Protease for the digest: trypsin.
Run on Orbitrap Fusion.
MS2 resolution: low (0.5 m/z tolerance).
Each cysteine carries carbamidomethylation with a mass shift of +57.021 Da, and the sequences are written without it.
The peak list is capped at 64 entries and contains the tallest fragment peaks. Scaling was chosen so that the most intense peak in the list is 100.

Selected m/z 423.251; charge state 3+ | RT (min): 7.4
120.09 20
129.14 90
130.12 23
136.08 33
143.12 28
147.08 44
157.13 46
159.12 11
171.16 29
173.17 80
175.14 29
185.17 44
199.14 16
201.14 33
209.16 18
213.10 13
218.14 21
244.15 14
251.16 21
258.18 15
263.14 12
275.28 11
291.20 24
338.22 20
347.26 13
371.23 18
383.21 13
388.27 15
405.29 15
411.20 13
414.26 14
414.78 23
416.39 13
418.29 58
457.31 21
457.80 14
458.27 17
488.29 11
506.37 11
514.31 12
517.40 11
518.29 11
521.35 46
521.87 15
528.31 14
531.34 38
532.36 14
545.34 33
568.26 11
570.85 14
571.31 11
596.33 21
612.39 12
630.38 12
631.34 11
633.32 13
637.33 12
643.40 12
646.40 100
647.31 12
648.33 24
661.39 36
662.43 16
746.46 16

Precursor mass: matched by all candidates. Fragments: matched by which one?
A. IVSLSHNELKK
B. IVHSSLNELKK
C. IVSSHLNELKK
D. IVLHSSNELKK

Candidate B, IVHSSLNELKK.

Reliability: 99%
Annotated peaks: 129.14 y_1-H2O, 147.08 y_1, 185.17 a_2, 213.10 b_2, 275.28 y_2, 388.27 y_3, 416.39 y_7^2+, 517.40 y_4, 528.31 y_9^2+, 637.33 b_6